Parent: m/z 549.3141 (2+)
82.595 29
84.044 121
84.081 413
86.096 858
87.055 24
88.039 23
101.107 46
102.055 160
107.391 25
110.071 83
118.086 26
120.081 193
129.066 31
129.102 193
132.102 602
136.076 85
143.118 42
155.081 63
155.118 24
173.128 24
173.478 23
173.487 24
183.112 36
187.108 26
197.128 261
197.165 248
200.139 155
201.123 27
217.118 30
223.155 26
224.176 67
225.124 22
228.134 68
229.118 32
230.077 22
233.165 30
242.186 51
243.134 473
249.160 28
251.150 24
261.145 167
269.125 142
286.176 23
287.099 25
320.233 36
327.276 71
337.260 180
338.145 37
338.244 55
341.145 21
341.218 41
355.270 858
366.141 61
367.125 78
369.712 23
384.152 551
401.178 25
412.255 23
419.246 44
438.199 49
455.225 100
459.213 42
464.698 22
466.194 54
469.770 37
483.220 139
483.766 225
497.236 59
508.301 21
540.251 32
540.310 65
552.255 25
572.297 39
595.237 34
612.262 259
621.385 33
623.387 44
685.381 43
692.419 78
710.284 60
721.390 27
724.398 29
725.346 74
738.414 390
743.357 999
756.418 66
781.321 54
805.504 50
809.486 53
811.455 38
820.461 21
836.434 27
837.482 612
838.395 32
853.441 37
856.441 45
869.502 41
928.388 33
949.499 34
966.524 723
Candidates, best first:
1. KLLPGNDVEI: 0.99
Formula: C49H84N12O16
Theoretical neutral mass: 1096.6128 Da
Precursor mass error: +0.7 ppm
Backbone bonds with an ion: 6 of 9
Protein: Spindle assembly abnormal protein 6 homolog (SASS6, Q6UVJ0)
Protein positions: 140-149
Neutral mass: 1096.614 Da
Residues the ladder does not order: K1-L2, P4-N6
Peak annotations: 743.357 is y7, 86.096 is immonium L/I, 355.270 is b3, 966.524 is b9, 837.482 is b8, 132.102 is y1, 384.152 is int. PGND, 243.134 is y2-H2O, 84.081 is immonium K-NH3, 738.414 is b7, 612.262 is int. PGNDVE, 483.766 is b9 2+, 337.260 is b3-H2O, 261.145 is y2, 102.055 is immonium E, 269.125 is int. PGN, 483.220 is int. PGNDV, 84.044 is immonium E-H2O, 725.346 is y7-H2O, 327.276 is a3, 224.176 is b2-H2O, 540.310 is p-H2O 2+, 155.081 is int. PG, 338.244 is b3-NH3, 809.486 is a8, 242.186 is b2, 101.107 is a1, 856.441 is y8, 623.387 is b6, 419.246 is b8 2+, 949.499 is b9-NH3, 229.118 is int. VE, 721.390 is b7-NH3, 201.123 is int. VE-CO, 287.099 is int. GND, 87.055 is immonium N, 369.712 is b7 2+, 88.039 is immonium D, 230.077 is int. ND, 820.461 is b8-NH3

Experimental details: This one is from Homo sapiens. The sample: run type: fraction series; strain: SK-N-MC expressing HLA-A*02:01; material: cells; health: Ewing sarcoma; treatment: interferon gamma; dose: 100 IU/mL; time: 24 h; extract: HLA class I peptides (bb7.2 immunoprecipitation); fraction: 10. Protease treatment was omitted before the peptides were measured. Spectra were acquired by HCD fragmentation; the instrument was Orbitrap Fusion.